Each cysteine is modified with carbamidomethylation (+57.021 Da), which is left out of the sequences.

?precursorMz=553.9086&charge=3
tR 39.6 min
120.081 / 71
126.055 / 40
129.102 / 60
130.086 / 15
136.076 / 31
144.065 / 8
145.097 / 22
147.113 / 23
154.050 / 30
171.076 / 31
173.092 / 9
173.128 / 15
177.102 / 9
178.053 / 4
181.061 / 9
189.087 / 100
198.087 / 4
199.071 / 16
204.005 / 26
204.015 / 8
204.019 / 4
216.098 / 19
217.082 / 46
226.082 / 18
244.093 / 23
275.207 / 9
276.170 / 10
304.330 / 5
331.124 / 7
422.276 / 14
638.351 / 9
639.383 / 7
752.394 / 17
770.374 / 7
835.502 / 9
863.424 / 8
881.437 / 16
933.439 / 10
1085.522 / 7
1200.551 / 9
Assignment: SEDENGFENSQ[Deamidated]FKK [strong]; alternatively SEDENGFEN[Deamidated]SQFKK [very weak]
Too few site-determining ions to place the modification firmly.
Mods: deamidation on Q11
Calculated mass: 1658.7060 Da
Mass error: -1.2 ppm
Share of listed intensity explained: 62%
Bond coverage: 8 of 13
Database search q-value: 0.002
Neutral mass: 1658.704 Da
Residues whose order the peaks leave open: S1-E2, D3-N5, G6-F7, S10-Q11
Identified fragments (best match): {"120.081": "imm(F)", "129.102": "y_1-H2O", "130.086": "y_1-NH3", "147.113": "y_1", "189.087": "a_2", "199.071": "b_2-H2O", "216.098": "int EN-CO", "217.082": "b_2", "226.082": "int EN-H2O", "244.093": "int EN", "275.207": "y_2", "276.170": "int FK", "331.124": "int ENS", "422.276": "y_3", "638.351": "y_5", "752.394": "y_6", "863.424": "y_7-H2O", "881.437": "y_7", "1085.522": "y_9"}

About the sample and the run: The proteins were cleaved with trypsin. These spectra were measured on Q Exactive.